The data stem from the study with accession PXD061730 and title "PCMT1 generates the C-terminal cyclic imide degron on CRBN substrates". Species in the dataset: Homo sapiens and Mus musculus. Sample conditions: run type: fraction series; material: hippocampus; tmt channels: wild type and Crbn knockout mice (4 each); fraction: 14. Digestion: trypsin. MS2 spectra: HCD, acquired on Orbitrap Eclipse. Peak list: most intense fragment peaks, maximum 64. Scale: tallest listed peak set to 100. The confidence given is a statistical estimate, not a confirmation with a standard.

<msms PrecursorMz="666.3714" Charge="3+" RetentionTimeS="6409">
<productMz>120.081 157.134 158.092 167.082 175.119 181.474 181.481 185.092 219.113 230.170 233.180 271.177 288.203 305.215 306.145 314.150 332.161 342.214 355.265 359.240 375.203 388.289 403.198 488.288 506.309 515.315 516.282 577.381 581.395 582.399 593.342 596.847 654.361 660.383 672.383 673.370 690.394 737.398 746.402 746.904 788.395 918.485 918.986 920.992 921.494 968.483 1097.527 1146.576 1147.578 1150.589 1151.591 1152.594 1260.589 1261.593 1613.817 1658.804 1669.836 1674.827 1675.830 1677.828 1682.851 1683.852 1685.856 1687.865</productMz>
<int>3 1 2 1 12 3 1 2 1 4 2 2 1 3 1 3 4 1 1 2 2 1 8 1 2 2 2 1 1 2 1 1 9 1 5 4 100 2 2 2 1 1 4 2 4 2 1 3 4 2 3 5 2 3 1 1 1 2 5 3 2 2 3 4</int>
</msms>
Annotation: 175.119 y1 +R | 288.203 y2 +I | 359.240 y3 +A | 506.309 y4 +F | 593.342 y5 +S | 690.394 y6 +P | 968.483 y8 +YD | 1097.527 y9 +E | 1260.589 y10 +Y | 515.315 b3^2 +(tmtpro)-K(tmtpro)YE | 596.847 b4^2 +Y | 654.361 b5^2 +D | 746.402 b7^2 +PS | 158.092 y1-NH3 | 271.177 y2-NH3 | 342.214 y3-NH3 | 672.383 y6-H2O | 673.370 y6-NH3 | 788.395 y7-NH3 | 737.398 b7-H2O^2 | 167.082 int(PS-H2O) | 185.092 int(PS) | 219.113 int(FA) | 306.145 int(SFA) | 314.150 int(PSF-H2O) | 332.161 int(PSF) | 403.198 int(PSFA) | 516.282 int(PSFAI) | 120.081 imm. F | 305.215 tag ion | 746.904 b7^2 13C | 1261.593 y10 13C
Possible peptides:
1. (tmtpro)-K(tmtpro)YEYDPSFAIR: confident, 99%
Bonds covered: 10 of 10; Precursor neutral mass: 1996.092 Da; Order not shown by the fragments: none